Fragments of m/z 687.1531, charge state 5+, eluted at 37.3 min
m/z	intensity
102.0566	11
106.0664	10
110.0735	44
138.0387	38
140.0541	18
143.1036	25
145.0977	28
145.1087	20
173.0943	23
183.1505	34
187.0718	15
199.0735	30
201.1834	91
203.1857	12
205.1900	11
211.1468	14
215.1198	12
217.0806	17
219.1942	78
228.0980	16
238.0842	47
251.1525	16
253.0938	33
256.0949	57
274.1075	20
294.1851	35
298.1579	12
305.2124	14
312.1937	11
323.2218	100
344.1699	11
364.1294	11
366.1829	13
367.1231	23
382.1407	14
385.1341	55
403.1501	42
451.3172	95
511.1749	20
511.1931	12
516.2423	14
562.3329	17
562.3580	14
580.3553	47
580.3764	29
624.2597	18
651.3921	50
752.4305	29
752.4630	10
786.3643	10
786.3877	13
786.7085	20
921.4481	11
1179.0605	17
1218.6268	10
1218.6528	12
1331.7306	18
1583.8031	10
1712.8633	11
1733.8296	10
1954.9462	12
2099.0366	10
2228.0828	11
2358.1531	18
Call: (+304.21)-M(+15.99)GSSELGCTYASLILHDEEIPITAEK(+304.21) - moderate
Annotation: 110.0735 [Imm-H] | 305.2124 [cleaved tag] | 451.3172 [y1] | 562.3580 [y2-H2O] | 580.3553 [y2] | 651.3921 [y3] | 1179.0605 [b19²⁺] | 1733.8296 [b14] | 2099.0366 [b17] | 2228.0828 [b18]

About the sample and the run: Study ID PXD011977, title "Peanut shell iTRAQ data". Organism(s): Arachis hypogaea. Sample details: run type: fraction series; material: shell; extract: high-pH reversed-phase peptide fraction; itraq channels: mixed treatment conditions. The peptides result from digestion with trypsin. Instrument: TripleTOF 5600.